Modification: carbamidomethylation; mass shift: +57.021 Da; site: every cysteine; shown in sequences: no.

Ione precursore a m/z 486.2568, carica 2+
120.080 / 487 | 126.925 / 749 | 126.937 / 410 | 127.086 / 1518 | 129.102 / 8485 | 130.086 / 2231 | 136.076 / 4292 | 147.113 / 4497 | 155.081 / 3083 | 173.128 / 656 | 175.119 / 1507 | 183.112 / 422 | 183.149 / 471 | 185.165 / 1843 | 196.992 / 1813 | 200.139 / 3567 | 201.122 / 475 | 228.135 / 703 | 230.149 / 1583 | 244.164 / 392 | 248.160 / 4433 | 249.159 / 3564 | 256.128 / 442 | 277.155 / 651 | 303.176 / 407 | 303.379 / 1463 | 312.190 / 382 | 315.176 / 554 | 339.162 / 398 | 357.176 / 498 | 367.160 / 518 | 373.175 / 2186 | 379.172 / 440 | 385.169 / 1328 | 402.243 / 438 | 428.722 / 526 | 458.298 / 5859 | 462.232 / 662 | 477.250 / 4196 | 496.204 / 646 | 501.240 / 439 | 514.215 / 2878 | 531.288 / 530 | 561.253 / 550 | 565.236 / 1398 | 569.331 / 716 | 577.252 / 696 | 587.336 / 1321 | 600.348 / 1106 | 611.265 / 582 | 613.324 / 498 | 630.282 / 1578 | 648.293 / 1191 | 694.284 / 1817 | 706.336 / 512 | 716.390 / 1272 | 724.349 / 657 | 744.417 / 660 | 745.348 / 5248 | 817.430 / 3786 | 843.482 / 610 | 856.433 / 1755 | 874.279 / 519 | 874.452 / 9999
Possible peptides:
1. PGTEEPLTK [uncertain]
2. PGTEEPITK [uncertain]
These differ only by I and L, which have the same mass.
Neutral mass: 970.499 Da
Fragment ions (first sequence): 127.086 a2; 129.102 y1-H2O; 130.086 y1-NH3; 147.113 y1; 155.081 b2; 228.135 a3; 230.149 y2-H2O; 248.160 y2; 256.128 b3; 312.190 int. PLT; 357.176 a4; 367.160 b4-H2O; 385.169 b4; 428.722 y8-H2O 2+; 458.298 y4; 477.250 prec-H2O 2+; 496.204 b5-H2O; 514.215 b5; 569.331 y5-H2O; 587.336 y5; 611.265 b6; 706.336 b7-H2O; 716.390 y6; 724.349 b7; 817.430 y7; 856.433 y8-H2O; 874.452 y8

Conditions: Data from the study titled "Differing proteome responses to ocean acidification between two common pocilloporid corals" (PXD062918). Sample source (organism): Stylophora pistillata. The sample: material: whole body tissue; treatment: seawater pCO2 ~940 ppm; time: 62 days; medium: seawater at 28 C; method: Q Exactive HF, label-free. Digestion of the proteins employed trypsin. Peptide fragmentation: HCD.